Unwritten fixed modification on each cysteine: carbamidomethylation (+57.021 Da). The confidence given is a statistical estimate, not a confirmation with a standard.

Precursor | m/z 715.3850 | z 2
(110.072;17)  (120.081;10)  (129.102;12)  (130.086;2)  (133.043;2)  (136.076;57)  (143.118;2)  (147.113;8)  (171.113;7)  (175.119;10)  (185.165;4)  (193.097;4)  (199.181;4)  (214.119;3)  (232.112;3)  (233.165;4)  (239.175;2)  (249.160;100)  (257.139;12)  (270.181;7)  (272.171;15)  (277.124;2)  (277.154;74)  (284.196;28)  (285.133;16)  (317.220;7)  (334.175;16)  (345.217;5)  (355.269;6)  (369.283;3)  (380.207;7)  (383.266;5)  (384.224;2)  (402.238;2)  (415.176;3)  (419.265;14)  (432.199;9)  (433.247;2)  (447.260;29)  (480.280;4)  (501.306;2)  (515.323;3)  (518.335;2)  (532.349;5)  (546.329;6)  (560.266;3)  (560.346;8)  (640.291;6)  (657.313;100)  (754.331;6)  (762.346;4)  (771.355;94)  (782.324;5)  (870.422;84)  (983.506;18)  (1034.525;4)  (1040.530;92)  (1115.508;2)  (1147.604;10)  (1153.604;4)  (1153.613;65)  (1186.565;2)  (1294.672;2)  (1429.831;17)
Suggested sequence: YIIGLVNPQCPR - 99%
Mods: only the fixed ones
Formula: C64H104N18O17S
Monoisotopic mass: 1428.7548 Da
Precursor error: +0.5 ppm
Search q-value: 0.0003
Organism: Nematostella vectensis
Measured neutral mass: 1428.755 Da
Marked peaks:
(110.072;17)(?)  (120.081;10)(?)  (129.102;12)(?)  (130.086;2)(?)  (133.043;2)(C(cam) immonium)  (136.076;57)(Y immonium)  (143.118;2)(internal-IG-28)  (147.113;8)(?)  (171.113;7)(internal-IG)  (175.119;10)(y1)  (185.165;4)(?)  (193.097;4)(?)  (199.181;4)(?)  (214.119;3)(internal-VN)  (232.112;3)(?)  (233.165;4)(?)  (239.175;2)(?)  (249.160;100)(a2)  (257.139;12)(?)  (270.181;7)(internal-GLV)  (272.171;15)(y2)  (277.124;2)(?)  (277.154;74)(b2)  (284.196;28)(internal-IIG)  (285.133;16)(?)  (317.220;7)(?)  (334.175;16)(?)  (345.217;5)(?)  (355.269;6)(?)  (369.283;3)(?)  (380.207;7)(?)  (383.266;5)(internal-IGLV)  (384.224;2)(internal-GLVN)  (402.238;2)(?)  (415.176;3)(y3-17)  (419.265;14)(a4)  (432.199;9)(y3)  (433.247;2)(?)  (447.260;29)(b4)  (480.280;4)(?)  (501.306;2)(?)  (515.323;3)(?)  (518.335;2)(?)  (532.349;5)(a5)  (546.329;6)(?)  (560.266;3)(y4)  (560.346;8)(b5)  (640.291;6)(y5-17)  (657.313;100)(y5)  (754.331;6)(y6-17)  (762.346;4)(?)  (771.355;94)(y6)  (782.324;5)(?)  (870.422;84)(y7)  (983.506;18)(y8)  (1034.525;4)(?)  (1040.530;92)(y9)  (1115.508;2)(?)  (1147.604;10)(?)  (1153.604;4)(?)  (1153.613;65)(y10)  (1186.565;2)(?)  (1294.672;2)(?)  (1429.831;17)(?)

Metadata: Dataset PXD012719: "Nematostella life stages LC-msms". Material from Nematostella vectensis was analysed. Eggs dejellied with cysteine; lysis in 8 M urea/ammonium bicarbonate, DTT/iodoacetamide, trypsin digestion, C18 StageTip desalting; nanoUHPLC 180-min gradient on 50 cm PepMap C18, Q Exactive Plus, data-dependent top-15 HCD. The peptides come from proteins digested with trypsin. Where isotope peaks gave a fragment's charge, it was converted to its singly charged m/z.